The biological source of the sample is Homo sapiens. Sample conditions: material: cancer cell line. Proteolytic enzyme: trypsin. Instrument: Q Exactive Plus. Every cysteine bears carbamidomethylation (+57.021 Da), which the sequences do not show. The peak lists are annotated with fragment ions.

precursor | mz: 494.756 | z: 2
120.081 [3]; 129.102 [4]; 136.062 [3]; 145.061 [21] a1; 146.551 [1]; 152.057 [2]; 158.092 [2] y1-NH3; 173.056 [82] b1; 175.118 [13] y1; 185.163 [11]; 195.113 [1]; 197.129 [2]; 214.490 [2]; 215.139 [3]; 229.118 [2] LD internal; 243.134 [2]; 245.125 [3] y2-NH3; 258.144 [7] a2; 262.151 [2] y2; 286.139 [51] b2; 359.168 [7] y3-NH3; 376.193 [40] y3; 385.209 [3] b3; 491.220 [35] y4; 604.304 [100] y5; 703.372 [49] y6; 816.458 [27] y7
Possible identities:
#1 [Carbamyl]-ELVLDNSR: 0.90
Modified residues: carbamylation on the N-terminus
Elemental formula: C40H69N13O16
Theoretical neutral mass: 987.4985 Da
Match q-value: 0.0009
Protein match: Acidic leucine-rich nuclear phosphoprotein 32 family member A (ANP32A, P39687)
Location: 21-28
Observed mass: 987.497 Da
Order not shown by the fragments: none